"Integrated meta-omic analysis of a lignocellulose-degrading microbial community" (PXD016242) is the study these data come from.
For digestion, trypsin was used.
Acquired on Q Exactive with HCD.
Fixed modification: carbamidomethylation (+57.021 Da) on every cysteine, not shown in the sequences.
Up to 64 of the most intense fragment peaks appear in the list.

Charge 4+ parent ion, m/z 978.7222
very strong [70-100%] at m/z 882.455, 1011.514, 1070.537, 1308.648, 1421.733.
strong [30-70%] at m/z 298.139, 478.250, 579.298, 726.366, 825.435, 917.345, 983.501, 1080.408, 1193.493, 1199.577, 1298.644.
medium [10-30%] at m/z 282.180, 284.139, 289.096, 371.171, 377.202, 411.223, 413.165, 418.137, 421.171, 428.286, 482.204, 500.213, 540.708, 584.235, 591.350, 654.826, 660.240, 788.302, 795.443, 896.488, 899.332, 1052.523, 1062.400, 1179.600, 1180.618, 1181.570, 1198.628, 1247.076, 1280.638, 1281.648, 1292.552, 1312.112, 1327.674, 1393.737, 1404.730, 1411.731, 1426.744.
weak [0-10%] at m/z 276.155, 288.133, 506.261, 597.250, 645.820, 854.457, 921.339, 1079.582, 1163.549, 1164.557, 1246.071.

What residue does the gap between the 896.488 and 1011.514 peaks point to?
The spacing of 115.026 matches aspartate (D), whose residue mass is 115.027.

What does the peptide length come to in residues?
35 residues.

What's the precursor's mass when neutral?
(m/z − 1.00728) × 4 = 3910.860 Da.

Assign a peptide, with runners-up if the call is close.
KISVYGFTDPAEIPWSECGAEYIVESTGVFTTTEK, confident

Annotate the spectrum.
y2 = 276.155, int. PW = 284.139, int. CGA = 289.096, int. PAE = 298.139, int. PWS = 371.171, y3 = 377.202, int. PAEI = 411.223, int. DPAE = 413.165, int. ECGA = 418.137, int. GFTD = 421.171, b4 = 428.286, y4 = 478.250, int. PWSE = 500.213, b9(2+) = 506.261, y5 = 579.298, b5 = 591.350, b12-H2O(2+) = 645.820, b12(2+) = 654.826, int. PWSEC = 660.240, y6 = 726.366, b7 = 795.443, y7 = 825.435, y8 = 882.455, b8 = 896.488, y9 = 983.501, b9 = 1011.514, y10-H2O = 1052.523, y10 = 1070.537, b11 = 1179.600, y11-H2O = 1181.570, y11 = 1199.577, y22(2+) = 1246.071, y12-H2O = 1280.638, y12-H2O+i = 1281.648, y12 = 1298.644, b12 = 1308.648, a13 = 1393.737, y13 = 1411.731, b13 = 1421.733

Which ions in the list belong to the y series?
y2, y3, y4, y5, y6, y7, y8, y9, y10, y11, y12, y13 and y22.

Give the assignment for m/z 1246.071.
The peak at m/z 1246.071 belongs to y22(2+), i.e. the last 22 residues (PWSECGAEYIVESTGVFTTTEK), charge 2+.

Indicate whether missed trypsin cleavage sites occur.
1, after K1.

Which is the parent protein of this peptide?
Glyceraldehyde-3-phosphate dehydrogenase (Cthe_0137, A3DBP9, Acetivibrio thermocellus), residues 72 to 106.